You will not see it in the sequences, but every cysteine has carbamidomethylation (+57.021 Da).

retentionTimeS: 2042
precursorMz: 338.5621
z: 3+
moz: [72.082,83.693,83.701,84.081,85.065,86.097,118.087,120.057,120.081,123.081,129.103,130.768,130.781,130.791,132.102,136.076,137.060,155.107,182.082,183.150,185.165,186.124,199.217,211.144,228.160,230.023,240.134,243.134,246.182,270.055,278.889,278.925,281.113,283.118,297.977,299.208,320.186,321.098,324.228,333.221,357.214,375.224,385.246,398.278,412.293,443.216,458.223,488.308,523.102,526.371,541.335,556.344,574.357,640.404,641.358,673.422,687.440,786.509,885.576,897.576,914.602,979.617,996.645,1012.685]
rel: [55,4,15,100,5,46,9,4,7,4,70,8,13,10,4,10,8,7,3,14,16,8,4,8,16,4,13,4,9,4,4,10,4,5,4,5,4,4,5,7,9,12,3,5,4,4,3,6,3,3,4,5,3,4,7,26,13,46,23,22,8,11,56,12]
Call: KVLGKIEKV
Match confidence: 0.99
Elemental formula: C47H88N12O12; Calculated mass: 1012.6645 Da; Error: +0.0 ppm; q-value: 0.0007; Protein: Lipopolysaccharide-responsive and beige-like anchor protein (LRBA, P50851); Position in protein: 136-144; Protein's organism: Homo sapiens; Precursor neutral mass: 1012.664 Da
Ion assignments:
y1+ +V	118.087
y2+ +K	246.182
y3+ +E	375.224
y4+ +I	488.308
y6+ +GK	673.422
y7+ +L	786.509
y8+ +V	885.576
b4+	398.278
b5+ +K	526.371
y3-H2O+	357.214
y7-NH3++	385.246
b2-NH3+	211.144
b3-NH3+	324.228
int(LGK)	299.208
int(LGKI)	412.293
imm V	72.082
imm K-NH3	84.081
imm L/I	86.097

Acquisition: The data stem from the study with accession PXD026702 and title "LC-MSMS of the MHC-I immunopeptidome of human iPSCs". The sample originates from Homo sapiens. No enzymatic digestion preceded the measurement of these peptides. Tandem mass spectra were obtained on Q Exactive HF.